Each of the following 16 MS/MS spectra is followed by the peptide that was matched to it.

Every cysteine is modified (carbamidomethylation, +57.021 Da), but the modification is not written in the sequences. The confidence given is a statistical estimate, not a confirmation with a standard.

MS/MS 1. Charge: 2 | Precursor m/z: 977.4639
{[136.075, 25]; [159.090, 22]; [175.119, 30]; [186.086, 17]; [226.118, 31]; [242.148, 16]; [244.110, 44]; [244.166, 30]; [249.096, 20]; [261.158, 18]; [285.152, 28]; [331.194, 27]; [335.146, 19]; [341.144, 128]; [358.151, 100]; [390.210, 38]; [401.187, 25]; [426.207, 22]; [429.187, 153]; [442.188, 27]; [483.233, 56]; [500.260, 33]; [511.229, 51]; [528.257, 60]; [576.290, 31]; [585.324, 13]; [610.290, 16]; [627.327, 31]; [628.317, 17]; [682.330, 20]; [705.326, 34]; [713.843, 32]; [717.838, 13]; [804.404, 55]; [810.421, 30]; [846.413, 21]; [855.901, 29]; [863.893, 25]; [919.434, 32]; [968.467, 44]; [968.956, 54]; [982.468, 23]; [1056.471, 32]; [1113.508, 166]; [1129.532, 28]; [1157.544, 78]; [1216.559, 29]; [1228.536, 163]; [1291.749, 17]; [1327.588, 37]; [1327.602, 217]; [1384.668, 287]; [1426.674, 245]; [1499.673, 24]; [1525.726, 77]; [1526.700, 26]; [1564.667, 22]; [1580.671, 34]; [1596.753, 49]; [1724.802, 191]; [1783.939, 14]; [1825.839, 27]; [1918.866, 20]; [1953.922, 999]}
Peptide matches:
1. GATPQDPASFGDKFASMAR | firm
Assigned peaks:
175.12: y1
483.23: y9-NH3²⁺
682.33: y6
810.42: y7
968.47: p-H2O²⁺
968.96: p-NH3²⁺
982.47: y9
1129.53: y10
1216.56: y11
1384.67: y13
1499.67: y14
1724.80: y16
1825.84: y17

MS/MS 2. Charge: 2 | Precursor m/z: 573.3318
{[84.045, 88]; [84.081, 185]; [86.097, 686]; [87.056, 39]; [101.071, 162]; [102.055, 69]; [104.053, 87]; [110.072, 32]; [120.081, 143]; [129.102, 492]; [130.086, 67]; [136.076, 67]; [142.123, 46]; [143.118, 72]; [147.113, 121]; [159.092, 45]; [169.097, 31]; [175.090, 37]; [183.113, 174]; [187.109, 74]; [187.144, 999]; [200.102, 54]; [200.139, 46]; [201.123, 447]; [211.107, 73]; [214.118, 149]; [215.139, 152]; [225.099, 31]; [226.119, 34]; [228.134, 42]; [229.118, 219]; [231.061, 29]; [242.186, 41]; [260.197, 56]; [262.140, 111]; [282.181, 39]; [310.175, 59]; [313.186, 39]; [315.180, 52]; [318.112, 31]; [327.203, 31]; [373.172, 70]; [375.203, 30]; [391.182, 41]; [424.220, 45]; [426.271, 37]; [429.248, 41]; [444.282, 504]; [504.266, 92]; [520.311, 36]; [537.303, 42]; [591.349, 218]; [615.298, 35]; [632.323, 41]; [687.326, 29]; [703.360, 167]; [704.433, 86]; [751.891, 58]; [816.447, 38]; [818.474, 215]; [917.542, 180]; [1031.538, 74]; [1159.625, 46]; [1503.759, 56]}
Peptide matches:
1. EVVNLFPSLK | firm
Assigned peaks:
84.05: imm E-H2O
84.08: imm K-NH3
86.10: imm L/I
87.06: imm N
102.06: a1
120.08: imm F
129.10: y1-H2O
130.09: y1-NH3
147.11: y1
200.14: internal-NL-CO
201.12: a2
211.11: b2-H2O
214.12: internal-VN
228.13: internal-NL
229.12: b2
242.19: y2-H2O
260.20: y2
310.18: b3-H2O
313.19: internal-VVN
327.20: internal-VNL
375.20: internal-NLF
424.22: b4-H2O
426.27: y4-H2O
444.28: y4
537.30: b5-H2O
591.35: y5
704.43: y6
818.47: y7
917.54: y8

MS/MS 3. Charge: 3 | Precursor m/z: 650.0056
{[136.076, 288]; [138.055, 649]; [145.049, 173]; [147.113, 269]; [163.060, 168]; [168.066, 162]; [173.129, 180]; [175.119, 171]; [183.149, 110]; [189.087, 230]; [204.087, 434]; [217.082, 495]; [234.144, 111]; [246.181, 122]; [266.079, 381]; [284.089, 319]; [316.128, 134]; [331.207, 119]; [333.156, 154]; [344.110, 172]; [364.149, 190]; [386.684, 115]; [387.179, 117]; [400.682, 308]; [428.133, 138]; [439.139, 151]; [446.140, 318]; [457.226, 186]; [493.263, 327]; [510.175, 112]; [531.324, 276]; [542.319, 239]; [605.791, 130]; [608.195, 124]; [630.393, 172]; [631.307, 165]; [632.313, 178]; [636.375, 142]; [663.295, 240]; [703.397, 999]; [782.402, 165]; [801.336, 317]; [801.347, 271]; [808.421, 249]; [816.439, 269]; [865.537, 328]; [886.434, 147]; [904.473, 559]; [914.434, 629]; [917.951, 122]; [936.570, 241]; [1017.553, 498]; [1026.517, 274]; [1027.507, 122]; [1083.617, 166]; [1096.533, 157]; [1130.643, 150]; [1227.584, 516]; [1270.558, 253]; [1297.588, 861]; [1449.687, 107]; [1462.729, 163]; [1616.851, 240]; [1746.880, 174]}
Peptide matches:
1. QGFPNHHLLSNPLSGTTK | good
Assigned peaks:
147.11: y1
316.13: b3-NH3
333.16: b3
400.68: b7-H2O²⁺
457.23: b8-H2O²⁺
493.26: y5
663.30: b6-H2O
703.40: y7
801.35: b7-NH3
808.42: y15²⁺
904.47: y9
914.43: b8-NH3
1017.55: y10
1026.52: b9-H2O
1027.51: b9-NH3
1130.64: y11
1227.58: b11-H2O

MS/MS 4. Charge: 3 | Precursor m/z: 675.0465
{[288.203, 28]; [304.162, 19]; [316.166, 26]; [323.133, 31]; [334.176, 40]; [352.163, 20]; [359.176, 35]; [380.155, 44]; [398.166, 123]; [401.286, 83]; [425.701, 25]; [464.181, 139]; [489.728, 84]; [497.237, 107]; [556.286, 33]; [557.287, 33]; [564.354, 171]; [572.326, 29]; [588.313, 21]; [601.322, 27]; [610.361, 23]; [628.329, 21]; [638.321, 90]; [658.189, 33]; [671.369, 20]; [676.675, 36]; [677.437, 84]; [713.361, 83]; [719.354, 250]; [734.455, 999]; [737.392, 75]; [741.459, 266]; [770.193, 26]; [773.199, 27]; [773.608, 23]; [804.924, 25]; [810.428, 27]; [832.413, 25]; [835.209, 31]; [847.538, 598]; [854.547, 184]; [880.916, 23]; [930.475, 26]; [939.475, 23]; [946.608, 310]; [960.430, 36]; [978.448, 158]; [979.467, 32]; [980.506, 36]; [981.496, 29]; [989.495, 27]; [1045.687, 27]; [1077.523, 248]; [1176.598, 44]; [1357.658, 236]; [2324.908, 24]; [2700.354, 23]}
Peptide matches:
1. VFSSGSGVEQVVLGLYIIR | firm
Assigned peaks:
288.20: y2
316.17: b3-H2O
334.18: b3
401.29: y3
564.35: y4
677.44: y5
734.46: y6
847.54: y7
946.61: y8
978.45: b10
1045.69: y9
1077.52: b11
1176.60: b12

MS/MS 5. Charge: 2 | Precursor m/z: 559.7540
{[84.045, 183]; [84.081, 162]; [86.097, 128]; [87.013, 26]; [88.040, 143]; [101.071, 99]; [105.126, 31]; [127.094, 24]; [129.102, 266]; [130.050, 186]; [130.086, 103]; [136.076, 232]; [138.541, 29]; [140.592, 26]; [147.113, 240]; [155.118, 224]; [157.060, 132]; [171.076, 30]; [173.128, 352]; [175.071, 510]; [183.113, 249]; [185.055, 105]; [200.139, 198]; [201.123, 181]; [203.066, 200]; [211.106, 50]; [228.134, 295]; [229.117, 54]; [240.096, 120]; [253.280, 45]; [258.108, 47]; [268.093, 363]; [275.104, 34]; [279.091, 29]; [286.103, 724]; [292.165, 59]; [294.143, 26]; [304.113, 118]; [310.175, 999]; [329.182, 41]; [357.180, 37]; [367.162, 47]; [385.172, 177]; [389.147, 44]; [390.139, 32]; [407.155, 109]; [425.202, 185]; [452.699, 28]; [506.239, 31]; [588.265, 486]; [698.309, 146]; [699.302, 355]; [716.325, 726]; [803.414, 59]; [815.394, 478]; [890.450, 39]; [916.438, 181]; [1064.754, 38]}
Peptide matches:
1. DSTVQYDYK | firm
Assigned peaks:
84.05: imm Q-NH3
84.08: imm K-NH3
88.04: a1
101.07: imm Q
129.10: y1-H2O
130.09: y1-NH3
136.08: imm Y
147.11: y1
173.13: internal-TV-CO
175.07: a2
183.11: internal-TV-H2O
185.06: b2-H2O
200.14: internal-VQ-CO
201.12: internal-TV
203.07: b2
228.13: internal-VQ
286.10: b3-H2O
292.17: y2-H2O
304.11: b3
310.18: y2
329.18: internal-TVQ
385.17: b4-H2O
407.16: internal-QYD
425.20: y3
588.27: y4
698.31: y5-H2O
699.30: y5-NH3
716.33: y5
815.39: y6
916.44: y7

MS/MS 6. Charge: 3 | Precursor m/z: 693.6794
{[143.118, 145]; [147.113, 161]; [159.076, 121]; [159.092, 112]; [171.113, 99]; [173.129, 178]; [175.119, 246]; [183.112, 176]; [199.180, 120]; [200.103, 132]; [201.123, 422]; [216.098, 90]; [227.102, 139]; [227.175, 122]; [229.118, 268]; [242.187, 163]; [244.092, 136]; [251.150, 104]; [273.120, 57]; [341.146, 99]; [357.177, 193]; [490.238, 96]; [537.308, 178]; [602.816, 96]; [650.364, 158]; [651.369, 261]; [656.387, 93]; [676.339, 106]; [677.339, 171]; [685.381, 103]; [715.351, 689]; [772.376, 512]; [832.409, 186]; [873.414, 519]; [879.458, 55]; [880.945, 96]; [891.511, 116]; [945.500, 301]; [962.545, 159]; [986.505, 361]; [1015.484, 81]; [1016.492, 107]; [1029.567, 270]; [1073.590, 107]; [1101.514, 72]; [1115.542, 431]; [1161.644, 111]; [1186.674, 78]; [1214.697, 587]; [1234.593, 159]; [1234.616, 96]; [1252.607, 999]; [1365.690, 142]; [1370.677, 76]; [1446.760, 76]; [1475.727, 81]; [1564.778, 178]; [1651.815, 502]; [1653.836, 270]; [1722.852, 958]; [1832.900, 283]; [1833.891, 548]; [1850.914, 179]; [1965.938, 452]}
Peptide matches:
1. LDQASAQIHELTGPGAWER | firm
Assigned peaks:
159.08: internal-AS
159.09: imm W
175.12: y1
200.10: internal-QA
201.12: a2
216.10: internal-DQ-CO
229.12: b2
244.09: internal-DQ
251.15: internal-IH
357.18: b3
490.24: y3
715.35: y6
772.38: y7
873.41: y8
986.51: y9
1115.54: y10
1234.59: y11-H2O
1252.61: y11
1365.69: y12
1475.73: y13-H2O
1564.78: y14
1651.82: y15
1722.85: y16
1832.90: y17-H2O
1833.89: y17-NH3
1850.91: y17
1965.94: y18

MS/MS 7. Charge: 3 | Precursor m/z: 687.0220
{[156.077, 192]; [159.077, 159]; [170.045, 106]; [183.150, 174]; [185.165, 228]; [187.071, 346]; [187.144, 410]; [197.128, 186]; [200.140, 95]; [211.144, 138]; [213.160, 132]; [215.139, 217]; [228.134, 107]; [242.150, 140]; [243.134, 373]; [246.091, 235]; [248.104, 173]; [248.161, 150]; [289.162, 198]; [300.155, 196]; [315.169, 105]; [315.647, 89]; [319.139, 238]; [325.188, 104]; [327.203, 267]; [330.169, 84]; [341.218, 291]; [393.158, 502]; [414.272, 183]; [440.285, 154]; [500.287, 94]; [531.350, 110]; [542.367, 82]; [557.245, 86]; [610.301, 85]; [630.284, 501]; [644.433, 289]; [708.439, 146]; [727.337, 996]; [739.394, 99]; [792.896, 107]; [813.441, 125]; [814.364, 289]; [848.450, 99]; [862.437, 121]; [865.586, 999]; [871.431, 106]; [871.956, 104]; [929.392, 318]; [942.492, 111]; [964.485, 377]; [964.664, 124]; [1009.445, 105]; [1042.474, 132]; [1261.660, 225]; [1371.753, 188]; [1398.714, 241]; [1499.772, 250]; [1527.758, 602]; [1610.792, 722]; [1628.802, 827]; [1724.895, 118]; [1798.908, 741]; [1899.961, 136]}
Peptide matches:
1. KVGPGLGVYQFDHETLGEL | good
Assigned peaks:
211.14: b2-NH3
228.13: internal-GLG
243.13: y2-H2O
300.16: y3-H2O
325.19: internal-GPGL
327.20: internal-GLGV
500.29: b10²⁺
708.44: b8
862.44: b16-H2O²⁺
964.49: b18²⁺
1042.47: y9-H2O
1261.66: b12
1398.71: b13
1499.77: a14
1527.76: b14
1610.79: b15-H2O
1628.80: b15
1798.91: b17

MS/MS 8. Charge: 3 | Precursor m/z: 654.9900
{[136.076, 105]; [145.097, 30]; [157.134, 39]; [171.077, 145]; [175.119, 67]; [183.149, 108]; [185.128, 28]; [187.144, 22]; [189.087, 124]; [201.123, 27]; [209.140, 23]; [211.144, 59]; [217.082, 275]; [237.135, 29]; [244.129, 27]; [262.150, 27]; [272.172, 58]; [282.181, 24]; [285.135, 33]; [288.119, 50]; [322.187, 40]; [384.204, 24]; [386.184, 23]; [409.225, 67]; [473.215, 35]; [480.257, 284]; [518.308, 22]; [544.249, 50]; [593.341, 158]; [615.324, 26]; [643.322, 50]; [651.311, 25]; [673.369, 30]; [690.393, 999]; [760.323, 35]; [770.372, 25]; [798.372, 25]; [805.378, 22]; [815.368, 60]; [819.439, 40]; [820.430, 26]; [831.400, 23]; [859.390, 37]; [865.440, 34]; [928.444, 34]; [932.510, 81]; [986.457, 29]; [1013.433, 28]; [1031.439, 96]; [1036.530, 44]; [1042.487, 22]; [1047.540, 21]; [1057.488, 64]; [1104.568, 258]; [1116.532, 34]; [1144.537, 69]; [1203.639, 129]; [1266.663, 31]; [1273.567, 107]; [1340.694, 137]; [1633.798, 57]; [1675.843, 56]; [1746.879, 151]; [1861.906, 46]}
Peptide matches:
1. TDASTFHVGDLEPLAFSR | firm
Assigned peaks:
157.13: internal-LA-CO
175.12: y1
183.15: internal-PL-CO
185.13: internal-LA
189.09: a2
209.14: internal-HV-CO
211.14: internal-PL
217.08: b2
237.14: internal-HV
262.15: y2
282.18: internal-PLA
285.14: internal-FH
288.12: b3
384.20: internal-FHV
386.18: internal-TFH
473.22: internal-STFH
480.26: y4
593.34: y5
673.37: y6-NH3
690.39: y6
760.32: b7
819.44: y7
831.40: a8
859.39: b8
932.51: y8
1013.43: b10-H2O
1031.44: b10
1047.54: y9
1104.57: y10
1116.53: a11
1144.54: b11
1203.64: y11
1273.57: b12
1340.69: y12
1675.84: y15
1746.88: y16
1861.91: y17

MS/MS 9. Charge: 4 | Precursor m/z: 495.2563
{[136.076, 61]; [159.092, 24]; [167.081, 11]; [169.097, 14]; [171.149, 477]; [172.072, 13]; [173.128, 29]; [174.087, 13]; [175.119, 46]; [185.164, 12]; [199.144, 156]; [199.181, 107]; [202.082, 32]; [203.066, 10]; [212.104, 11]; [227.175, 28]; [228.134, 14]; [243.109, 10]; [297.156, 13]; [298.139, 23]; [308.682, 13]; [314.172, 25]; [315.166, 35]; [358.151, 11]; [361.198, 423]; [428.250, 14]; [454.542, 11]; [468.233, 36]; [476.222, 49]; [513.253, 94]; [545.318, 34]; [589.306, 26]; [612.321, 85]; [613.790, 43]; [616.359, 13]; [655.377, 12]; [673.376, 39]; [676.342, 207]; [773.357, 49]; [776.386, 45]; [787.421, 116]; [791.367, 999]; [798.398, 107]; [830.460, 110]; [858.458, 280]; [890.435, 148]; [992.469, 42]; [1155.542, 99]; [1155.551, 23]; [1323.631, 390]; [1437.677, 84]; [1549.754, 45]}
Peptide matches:
1. LLNSLNPAYGHWVGSHGR | firm
Assigned peaks:
136.08: imm Y
159.09: imm W
175.12: y1
199.18: a2
227.18: b2
297.16: internal-LNS-H2O
315.17: internal-LNS
358.15: internal-YGH
428.25: b4
468.23: y8²⁺
513.25: y5
612.32: y6
613.79: y11²⁺
655.38: b6
798.40: y7
1155.54: y10
1323.63: y12
1437.68: y13

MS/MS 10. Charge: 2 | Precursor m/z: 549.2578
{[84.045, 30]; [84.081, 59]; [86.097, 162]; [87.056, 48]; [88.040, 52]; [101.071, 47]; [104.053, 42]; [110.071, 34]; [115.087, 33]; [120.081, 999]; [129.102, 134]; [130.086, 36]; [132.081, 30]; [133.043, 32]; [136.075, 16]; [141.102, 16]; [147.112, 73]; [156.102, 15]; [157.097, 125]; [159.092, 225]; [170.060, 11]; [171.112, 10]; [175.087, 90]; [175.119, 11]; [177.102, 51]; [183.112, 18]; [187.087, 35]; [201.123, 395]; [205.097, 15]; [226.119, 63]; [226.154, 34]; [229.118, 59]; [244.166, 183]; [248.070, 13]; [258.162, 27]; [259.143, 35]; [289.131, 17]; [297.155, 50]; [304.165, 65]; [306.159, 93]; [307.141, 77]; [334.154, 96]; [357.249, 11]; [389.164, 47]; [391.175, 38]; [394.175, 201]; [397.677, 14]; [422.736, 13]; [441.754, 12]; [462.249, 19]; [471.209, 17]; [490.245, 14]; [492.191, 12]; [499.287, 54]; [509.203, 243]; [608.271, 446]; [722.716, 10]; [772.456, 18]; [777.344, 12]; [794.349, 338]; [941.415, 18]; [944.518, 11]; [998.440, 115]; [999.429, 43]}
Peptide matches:
1. VGFWVDSCK | firm
Assigned peaks:
84.08: imm K-NH3
88.04: imm D
120.08: imm F
129.10: a2
130.09: y1-NH3
133.04: imm C(cam)
147.11: y1
157.10: b2
159.09: imm W
177.10: internal-GF-CO
205.10: internal-GF
248.07: internal-SC
289.13: y2-H2O
304.17: b3
306.16: internal-FW-CO
307.14: y2
334.15: internal-FW
389.16: y6-NH3²⁺
391.18: internal-GFW
394.18: y3
397.68: y6²⁺
462.25: a4
471.21: y7²⁺
490.25: b4
509.20: y4
608.27: y5
794.35: y6
941.42: y7
998.44: y8

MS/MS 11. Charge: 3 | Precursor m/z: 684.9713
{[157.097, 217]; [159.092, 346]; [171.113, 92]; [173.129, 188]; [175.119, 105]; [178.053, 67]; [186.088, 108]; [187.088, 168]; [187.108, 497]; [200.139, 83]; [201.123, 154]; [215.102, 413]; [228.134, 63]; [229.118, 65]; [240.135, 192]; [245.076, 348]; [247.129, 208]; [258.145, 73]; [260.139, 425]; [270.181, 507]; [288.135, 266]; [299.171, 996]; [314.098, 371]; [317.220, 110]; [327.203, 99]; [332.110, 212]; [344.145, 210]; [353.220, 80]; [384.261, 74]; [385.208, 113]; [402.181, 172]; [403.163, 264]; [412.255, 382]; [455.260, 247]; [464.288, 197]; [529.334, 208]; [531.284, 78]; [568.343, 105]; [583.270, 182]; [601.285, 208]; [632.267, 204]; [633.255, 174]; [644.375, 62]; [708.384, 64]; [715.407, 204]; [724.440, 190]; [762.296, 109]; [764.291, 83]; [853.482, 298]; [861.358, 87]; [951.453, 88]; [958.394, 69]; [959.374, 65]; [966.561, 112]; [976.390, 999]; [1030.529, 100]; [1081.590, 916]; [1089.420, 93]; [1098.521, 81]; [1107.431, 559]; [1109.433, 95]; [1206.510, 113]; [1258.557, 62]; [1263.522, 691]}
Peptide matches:
1. DVEKEMEDMVGLVDESID | firm
Assigned peaks:
187.11: a2
215.10: b2
229.12: y2-H2O
247.13: y2
270.18: internal-VGL
288.14: internal-MVG
314.10: internal-DES-H2O
332.11: internal-DES
344.15: b3
385.21: internal-GLVD
403.16: internal-DMVG
583.27: b5-H2O
601.29: b5
632.27: b11²⁺
861.36: b7
958.39: b8-H2O
959.37: b8-NH3
976.39: b8
1089.42: b9-H2O
1107.43: b9
1206.51: b10
1263.52: b11

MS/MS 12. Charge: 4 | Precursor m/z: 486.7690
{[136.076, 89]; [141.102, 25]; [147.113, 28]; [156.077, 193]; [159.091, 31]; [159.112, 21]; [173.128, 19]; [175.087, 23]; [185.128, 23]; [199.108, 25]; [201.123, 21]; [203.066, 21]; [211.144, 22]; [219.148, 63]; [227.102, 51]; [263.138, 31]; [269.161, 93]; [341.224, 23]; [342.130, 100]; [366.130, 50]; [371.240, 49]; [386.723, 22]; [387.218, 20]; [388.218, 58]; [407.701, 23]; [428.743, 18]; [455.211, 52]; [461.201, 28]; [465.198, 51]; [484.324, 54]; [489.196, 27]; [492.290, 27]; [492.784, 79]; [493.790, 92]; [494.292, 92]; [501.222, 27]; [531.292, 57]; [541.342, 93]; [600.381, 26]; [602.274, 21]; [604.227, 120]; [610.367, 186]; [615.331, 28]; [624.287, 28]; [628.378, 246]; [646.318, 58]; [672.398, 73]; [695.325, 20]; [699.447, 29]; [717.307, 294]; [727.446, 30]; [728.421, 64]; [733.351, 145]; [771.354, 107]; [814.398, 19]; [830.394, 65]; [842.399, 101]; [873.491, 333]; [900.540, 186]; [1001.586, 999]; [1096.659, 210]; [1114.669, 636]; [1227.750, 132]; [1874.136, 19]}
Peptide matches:
1. LPEDFDLLTGSLRRPSK | firm
Assigned peaks:
147.11: y1
173.13: internal-SL-CO
199.11: internal-PE-CO
201.12: internal-SL
211.14: b2
227.10: internal-PE
342.13: internal-PED
455.21: b4
489.20: internal-PEDF
492.29: y9-H2O²⁺
492.78: y9-NH3²⁺
602.27: b5
604.23: internal-PEDFD
717.31: b6
830.39: b7
900.54: y8
1001.59: y9
1096.66: y10-H2O
1114.67: y10
1227.75: y11

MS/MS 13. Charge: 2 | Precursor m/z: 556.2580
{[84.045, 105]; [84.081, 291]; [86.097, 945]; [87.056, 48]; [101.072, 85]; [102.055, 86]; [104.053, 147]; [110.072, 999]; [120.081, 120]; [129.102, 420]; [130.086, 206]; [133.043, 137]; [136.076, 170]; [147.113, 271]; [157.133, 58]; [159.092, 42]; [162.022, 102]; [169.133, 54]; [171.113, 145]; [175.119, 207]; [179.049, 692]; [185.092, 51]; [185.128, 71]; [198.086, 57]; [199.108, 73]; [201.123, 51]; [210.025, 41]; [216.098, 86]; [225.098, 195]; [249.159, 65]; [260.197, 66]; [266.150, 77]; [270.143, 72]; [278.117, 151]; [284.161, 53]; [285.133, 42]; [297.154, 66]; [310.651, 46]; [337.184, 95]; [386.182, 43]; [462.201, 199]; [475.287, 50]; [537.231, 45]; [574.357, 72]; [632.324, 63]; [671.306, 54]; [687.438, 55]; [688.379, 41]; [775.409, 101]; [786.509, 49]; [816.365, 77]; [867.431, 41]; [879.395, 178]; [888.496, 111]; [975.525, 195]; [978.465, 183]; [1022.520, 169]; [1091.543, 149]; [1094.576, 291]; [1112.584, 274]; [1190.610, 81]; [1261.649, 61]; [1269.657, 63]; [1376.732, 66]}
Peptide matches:
1. ISSQYAPSVC | good
Assigned peaks:
84.05: imm Q-NH3
86.10: imm L/I
101.07: imm Q
133.04: imm C(cam)
136.08: imm Y
179.05: y1
201.12: b2
266.15: internal-PSV-H2O
270.14: b3-H2O
278.12: y2
284.16: internal-PSV
462.20: y4

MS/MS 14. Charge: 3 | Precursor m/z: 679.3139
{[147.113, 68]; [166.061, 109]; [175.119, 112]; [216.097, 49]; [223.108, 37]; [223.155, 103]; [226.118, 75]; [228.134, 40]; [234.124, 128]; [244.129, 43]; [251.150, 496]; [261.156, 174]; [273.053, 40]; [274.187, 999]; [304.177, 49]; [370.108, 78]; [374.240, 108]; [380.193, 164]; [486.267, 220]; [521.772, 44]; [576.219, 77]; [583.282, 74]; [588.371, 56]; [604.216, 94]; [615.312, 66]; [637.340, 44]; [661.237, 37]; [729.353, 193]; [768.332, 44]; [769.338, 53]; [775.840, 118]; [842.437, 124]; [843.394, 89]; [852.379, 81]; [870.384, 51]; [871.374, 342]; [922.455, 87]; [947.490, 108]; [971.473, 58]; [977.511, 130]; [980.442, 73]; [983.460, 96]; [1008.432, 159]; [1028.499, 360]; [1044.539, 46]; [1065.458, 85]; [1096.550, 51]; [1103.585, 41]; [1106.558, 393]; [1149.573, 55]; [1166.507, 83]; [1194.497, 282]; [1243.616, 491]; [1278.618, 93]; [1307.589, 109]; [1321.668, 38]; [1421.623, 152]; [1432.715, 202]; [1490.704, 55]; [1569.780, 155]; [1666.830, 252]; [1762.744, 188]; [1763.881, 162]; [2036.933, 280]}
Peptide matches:
1. QESCKSEVEKTDEPDVR | good
Assigned peaks:
175.12: y1
274.19: y2
486.27: y4
615.31: y5
775.84: b13²⁺
1421.62: b12
1762.74: b15

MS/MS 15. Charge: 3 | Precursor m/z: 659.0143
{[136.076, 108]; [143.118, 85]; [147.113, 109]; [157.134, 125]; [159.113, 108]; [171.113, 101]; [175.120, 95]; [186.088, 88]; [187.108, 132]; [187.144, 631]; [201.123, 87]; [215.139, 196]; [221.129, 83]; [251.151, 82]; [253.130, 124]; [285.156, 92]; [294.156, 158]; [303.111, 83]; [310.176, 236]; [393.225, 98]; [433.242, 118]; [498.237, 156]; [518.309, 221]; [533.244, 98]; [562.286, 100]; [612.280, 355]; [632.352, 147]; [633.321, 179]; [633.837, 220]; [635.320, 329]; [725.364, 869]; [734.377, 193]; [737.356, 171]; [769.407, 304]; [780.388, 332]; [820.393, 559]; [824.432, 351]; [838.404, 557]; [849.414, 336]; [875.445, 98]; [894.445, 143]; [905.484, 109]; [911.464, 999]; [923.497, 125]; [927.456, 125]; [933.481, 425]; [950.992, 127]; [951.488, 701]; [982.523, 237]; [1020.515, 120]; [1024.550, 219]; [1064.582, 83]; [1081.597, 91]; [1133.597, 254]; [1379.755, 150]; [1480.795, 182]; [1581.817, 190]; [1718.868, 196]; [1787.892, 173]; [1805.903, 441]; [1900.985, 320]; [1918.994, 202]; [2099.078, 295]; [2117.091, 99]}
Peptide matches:
1. LGGASHDVTLLSVINGMYK | firm
Assigned peaks:
136.08: imm Y
143.12: a2
147.11: y1
159.11: internal-SV-CO
171.11: b2
186.09: internal-GGA
187.11: internal-SV
187.14: internal-TL-CO
201.12: internal-VT
215.14: internal-TL
253.13: b6-H2O²⁺
285.16: internal-ING
303.11: internal-NGM
310.18: y2
498.24: y4
612.28: y5
725.36: y6
737.36: b8
820.39: b9-H2O
824.43: y7
838.40: b9
894.45: y8-NH3
911.46: y8
923.50: a10
933.48: b10-H2O
951.49: b10
1024.55: y9
1133.60: b12-H2O
1787.89: y17-NH3

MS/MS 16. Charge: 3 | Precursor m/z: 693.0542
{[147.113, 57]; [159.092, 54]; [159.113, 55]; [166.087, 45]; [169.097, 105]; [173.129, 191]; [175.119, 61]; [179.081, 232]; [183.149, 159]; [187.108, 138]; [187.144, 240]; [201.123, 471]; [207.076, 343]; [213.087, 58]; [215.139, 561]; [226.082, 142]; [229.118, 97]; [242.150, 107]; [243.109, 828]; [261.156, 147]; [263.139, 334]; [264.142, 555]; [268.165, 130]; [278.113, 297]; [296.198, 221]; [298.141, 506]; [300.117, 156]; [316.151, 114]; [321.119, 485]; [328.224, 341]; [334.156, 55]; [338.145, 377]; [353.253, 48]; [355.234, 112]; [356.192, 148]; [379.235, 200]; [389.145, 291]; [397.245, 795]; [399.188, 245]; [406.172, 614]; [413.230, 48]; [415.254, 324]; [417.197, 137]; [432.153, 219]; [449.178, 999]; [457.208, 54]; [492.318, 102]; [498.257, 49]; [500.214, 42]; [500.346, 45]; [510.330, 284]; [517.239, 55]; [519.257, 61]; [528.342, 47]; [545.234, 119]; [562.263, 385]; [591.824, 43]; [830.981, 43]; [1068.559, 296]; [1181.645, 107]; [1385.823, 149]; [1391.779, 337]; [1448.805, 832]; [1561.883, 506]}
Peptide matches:
1. VSETVIGPILCAIHQVVNK | firm
Assigned peaks:
147.11: y1
159.11: a2
169.10: b2-H2O
187.11: b2
261.16: y2
268.17: internal-IGP
298.14: b3-H2O
316.15: b3
399.19: b4-H2O
417.20: b4
498.26: b5-H2O
830.98: y15²⁺
1068.56: y9
1181.65: y10
1391.78: y12
1448.81: y13
1561.88: y14

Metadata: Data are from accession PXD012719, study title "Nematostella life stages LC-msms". organism=Nematostella vectensis. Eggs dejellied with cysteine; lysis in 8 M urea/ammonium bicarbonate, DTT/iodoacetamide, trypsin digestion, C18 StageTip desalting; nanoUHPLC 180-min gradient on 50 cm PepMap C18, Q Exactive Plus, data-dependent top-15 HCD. The proteins underwent trypsin digestion. Multiply charged fragments may be listed at their singly charged m/z, since the data were charge-deconvoluted.